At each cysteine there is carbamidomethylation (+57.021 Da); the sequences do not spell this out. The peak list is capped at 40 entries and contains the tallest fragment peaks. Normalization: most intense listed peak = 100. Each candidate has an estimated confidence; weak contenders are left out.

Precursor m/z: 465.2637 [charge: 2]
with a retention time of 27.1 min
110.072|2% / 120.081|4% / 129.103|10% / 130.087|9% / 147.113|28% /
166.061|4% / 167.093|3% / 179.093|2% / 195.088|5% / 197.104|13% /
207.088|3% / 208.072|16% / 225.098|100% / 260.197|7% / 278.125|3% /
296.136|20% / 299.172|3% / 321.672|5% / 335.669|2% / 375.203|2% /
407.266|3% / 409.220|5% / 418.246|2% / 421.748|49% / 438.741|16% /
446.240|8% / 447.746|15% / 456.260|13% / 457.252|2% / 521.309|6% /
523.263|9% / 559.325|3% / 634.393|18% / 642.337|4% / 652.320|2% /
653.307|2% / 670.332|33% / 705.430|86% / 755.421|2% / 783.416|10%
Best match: SHALNFIK
Probability: 99%
Modifications: none
Monoisotopic mass: 928.5131 Da
Intensity explained: 86%
Cleavages seen: 7 of 7
Precursor neutral mass: 928.513 Da
Residues whose order the peaks leave open: none
Ion assignments:
  225.098 b2
  705.430 y6
  421.748 y7++
  670.332 b6
  147.113 y1
  296.136 b3
  634.393 y5
  456.260 prec-H2O++
  197.104 a2
  783.416 b7
  129.103 y1-H2O
  130.087 y1-NH3
  523.263 b5
  446.240 internal ALNF
  260.197 y2
  521.309 y4
  409.220 b4
  120.081 F immonium
  642.337 a6
  407.266 y3
  207.088 b2-H2O
  299.172 internal ALN
  278.125 b3-H2O
  375.203 internal LNF
  755.421 a7
  335.669 b6++
  652.320 b6-H2O
  653.307 b6-NH3
  110.072 H immonium

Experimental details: Recorded for this sample: run type: standard. Fragmentation used: HCD. The sample consists of synthetic peptides.